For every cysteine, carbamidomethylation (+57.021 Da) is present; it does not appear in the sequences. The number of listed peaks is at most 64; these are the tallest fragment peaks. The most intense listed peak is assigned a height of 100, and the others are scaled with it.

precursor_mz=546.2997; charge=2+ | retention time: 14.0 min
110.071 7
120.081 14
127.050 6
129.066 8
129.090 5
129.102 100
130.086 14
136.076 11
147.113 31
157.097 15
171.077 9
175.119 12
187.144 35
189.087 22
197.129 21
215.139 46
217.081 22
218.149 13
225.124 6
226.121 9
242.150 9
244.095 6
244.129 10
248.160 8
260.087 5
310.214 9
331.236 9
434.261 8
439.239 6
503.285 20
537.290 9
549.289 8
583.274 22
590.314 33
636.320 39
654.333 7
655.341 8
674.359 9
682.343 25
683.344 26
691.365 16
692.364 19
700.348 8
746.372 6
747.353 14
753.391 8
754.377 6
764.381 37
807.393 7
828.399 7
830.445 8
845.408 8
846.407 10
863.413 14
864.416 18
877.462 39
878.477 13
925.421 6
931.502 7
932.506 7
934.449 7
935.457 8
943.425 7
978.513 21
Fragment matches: 147.11: y1 | 248.16: y2 | 434.26: y4 | 549.29: y5 | 636.32: y6 | 764.38: y7 | 877.46: y8 | 439.24: y8++ | 978.51: y9 | 215.14: b2 | 129.10: y1-H2O | 130.09: y1-NH3 | 746.37: y7-H2O | 747.35: y7-NH3 | 197.13: b2-H2O | 310.21: b3-H2O | 187.14: a2 | 537.29: precursor-H2O++
Peptide: LTIQSDSVTK
How sure: 0.99
Calculated monoisotopic mass: 1090.5870 Da
Share of listed intensity explained: 46%
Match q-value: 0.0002
Measured neutral mass: 1090.585 Da
Order not shown by the fragments: S7-V8

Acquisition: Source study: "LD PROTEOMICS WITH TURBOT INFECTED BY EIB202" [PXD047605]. The sample material stems from Scophthalmus maximus. Sample conditions: material: liver lipid droplets; time: 48 hours post-injection; treatment: PBS injection (control). Peptides were generated by digestion with trypsin. Fragmentation: HCD; instrument: Q Exactive HF.